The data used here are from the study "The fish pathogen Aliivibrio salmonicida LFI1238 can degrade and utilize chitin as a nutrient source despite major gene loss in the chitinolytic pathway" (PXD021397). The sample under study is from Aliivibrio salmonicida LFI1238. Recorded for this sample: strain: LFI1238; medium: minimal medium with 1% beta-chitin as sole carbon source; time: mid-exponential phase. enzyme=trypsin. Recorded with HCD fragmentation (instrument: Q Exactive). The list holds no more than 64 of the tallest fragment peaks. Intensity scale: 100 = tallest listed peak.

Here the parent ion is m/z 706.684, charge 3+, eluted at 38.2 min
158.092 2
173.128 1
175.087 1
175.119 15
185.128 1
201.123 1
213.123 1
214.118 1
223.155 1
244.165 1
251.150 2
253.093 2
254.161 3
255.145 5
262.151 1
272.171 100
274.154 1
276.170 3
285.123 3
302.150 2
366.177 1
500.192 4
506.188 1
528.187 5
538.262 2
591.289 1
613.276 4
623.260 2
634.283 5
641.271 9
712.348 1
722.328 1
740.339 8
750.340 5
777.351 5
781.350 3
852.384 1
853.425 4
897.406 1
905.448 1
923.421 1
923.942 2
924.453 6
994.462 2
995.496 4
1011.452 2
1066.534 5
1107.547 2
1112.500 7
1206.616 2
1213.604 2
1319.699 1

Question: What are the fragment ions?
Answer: y1 +R 175.119 | y2 +P 272.171 | y5 +GFD 591.289 | y7 +GE 777.351 | y8 +K 905.448 | b5 528.187 | b6 +L 641.271 | b7 +V 740.339 | b8 +I 853.425 | b9 +A 924.453 | b10 +A 995.496 | b11 +A 1066.534 | b12 +F 1213.604 | b18(2+) 923.942 | y1-NH3 158.092 | y2-H2O 254.161 | y2-NH3 255.145 | b6-H2O 623.260 | b7-H2O 722.328 | a5 500.192 | a6 613.276 | a7 712.348 | int. IA 185.128 | int. AAA 214.118 | int. HL-CO 223.155 | int. HL 251.150 | int. DH 253.093 | int. FK 276.170 | int. DHL 366.177

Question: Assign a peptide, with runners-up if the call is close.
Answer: GSMDHLVIAAAFKGEGFDPR [firm, 99%]

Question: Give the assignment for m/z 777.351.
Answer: Peak m/z 777.351 -> y7: the last 7 residues (GEGFDPR), charge 1+.